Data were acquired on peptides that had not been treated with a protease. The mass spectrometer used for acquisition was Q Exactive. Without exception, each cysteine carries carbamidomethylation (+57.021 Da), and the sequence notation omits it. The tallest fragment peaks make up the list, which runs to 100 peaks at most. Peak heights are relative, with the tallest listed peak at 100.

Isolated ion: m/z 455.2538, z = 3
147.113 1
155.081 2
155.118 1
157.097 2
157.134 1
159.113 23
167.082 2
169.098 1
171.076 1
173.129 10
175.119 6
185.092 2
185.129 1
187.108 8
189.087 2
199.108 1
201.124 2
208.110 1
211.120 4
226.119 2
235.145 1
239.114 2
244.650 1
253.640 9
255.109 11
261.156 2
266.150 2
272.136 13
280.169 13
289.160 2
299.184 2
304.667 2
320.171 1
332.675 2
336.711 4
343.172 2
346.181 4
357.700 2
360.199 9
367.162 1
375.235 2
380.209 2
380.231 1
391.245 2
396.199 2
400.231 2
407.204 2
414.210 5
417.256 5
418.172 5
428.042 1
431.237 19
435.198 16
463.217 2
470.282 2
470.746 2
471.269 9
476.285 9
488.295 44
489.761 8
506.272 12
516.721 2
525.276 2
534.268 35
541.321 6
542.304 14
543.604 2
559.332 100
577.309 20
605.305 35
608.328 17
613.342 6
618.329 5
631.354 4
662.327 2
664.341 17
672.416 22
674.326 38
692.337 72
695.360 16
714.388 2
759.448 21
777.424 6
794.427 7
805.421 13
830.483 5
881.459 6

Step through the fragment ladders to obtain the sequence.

At charge 3+, a precursor m/z of 455.2538 gives a neutral mass of 1362.740 Da.

Take water plus a proton (19.018) as the start and read the y series from the C-terminus:
y1 147.113: +128.095 = K
y2 261.156: +114.043 = N
y3 417.256: +156.100 = R
y4 488.295: +71.039 = A
y5 559.332: +71.037 = A
y6 672.416: +113.084 = L/I
y7 759.448: +87.032 = S
y8 830.483: +71.035 = A
Difference between MH+ and the last y ion: 533.26 = a gap that this step does not resolve

b ladder from the N-terminus, baseline proton = 1.007:
b2 272.136: +271.129 = a gap that could be D + R
b3 435.198: +163.062 = Y
b4 534.268: +99.070 = V
b5 605.305: +71.037 = A
b6 692.337: +87.032 = S
b7 805.421: +113.084 = L/I

These singly charged ions give only part of the sequence: [gap 271.129]YVASLAARNK. Leu and Ile weigh the same, so both are written L.

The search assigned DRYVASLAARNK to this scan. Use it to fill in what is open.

The gap of 271.129 is DR, calculated 271.128.
Peptide mass: 1362.737 Da (calculated).

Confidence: confident, 99%
Labelled peaks:
147.11	y1
157.13	int. LA-CO
173.13	int. SL-CO
185.13	int. LA
201.12	int. SL
244.65	y4(2+)
255.11	b2-NH3
261.16	y2
272.14	b2
280.17	y5(2+)
299.18	int. AAR
320.17	int. RY
336.71	y6(2+)
380.23	y7(2+)
400.23	y3-NH3
407.20	a3
417.26	y3
418.17	b3-NH3
435.20	b3
470.28	y4-H2O
471.27	y4-NH3
488.30	y4
506.27	a4
534.27	b4
542.30	y5-NH3
559.33	y5
577.31	a5
605.31	b5
664.34	a6
672.42	y6
674.33	b6-H2O
692.34	b6
759.45	y7
777.42	a7
805.42	b7
830.48	y8